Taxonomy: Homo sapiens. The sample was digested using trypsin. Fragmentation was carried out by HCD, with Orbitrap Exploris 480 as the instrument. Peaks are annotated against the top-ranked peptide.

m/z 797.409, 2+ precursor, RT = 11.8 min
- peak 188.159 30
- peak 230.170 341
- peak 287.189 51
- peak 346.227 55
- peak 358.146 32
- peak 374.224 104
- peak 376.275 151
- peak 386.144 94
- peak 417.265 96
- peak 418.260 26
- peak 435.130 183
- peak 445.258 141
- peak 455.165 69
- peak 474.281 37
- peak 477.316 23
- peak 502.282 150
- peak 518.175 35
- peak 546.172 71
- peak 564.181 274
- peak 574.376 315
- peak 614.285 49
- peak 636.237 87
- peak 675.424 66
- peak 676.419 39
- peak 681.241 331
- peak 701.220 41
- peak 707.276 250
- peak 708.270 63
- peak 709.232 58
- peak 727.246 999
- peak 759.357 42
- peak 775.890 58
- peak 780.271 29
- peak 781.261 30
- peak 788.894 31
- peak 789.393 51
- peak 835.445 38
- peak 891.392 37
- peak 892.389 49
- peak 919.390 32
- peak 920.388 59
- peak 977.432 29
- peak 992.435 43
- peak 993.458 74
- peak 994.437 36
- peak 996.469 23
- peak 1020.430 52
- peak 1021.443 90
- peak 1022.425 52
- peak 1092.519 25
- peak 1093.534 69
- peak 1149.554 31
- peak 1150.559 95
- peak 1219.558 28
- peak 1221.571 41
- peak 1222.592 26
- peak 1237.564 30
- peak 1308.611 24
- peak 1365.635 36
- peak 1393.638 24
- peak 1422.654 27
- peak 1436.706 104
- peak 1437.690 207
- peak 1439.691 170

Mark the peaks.
| m/z | ion |
|---|---|
| 376.275 | y1 |
| 477.316 | y2 |
| 574.376 | y3 |
| 675.424 | y4 |
| 835.445 | y5 |
| 1092.519 | y7 |
| 1149.554 | y8 |
| 287.189 | b1 |
| 374.224 | b2 |
| 445.258 | b3 |
| 502.282 | b4 |
| 759.357 | b6 |
| 919.390 | b7 |
| 1020.430 | b8 |
| 346.227 | a2 |
| 417.265 | a3 |
| 474.281 | a4 |
| 891.392 | a7 |
| 788.894 | parent-NH3 2+ |
| 386.144 | int(AGPC(cam)) |
| 230.170 | whole tag |
| 789.393 | parent-NH3 2+ isotope |

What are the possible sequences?
(tmt)-GSAGPC(cam)C(cam)TPTK(tmt) - 99%

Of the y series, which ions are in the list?
y1, y2, y3, y4, y5, y7 and y8.

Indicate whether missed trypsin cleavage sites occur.
Count: 0.

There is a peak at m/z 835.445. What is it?
The signal at m/z 835.445 corresponds to y5, namely the last 5 residues (CTPTK), charge 1+.

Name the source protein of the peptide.
Growth/differentiation factor 11 (GDF11, O95390), residues 366 to 376; number of other genes with the same peptide: 1.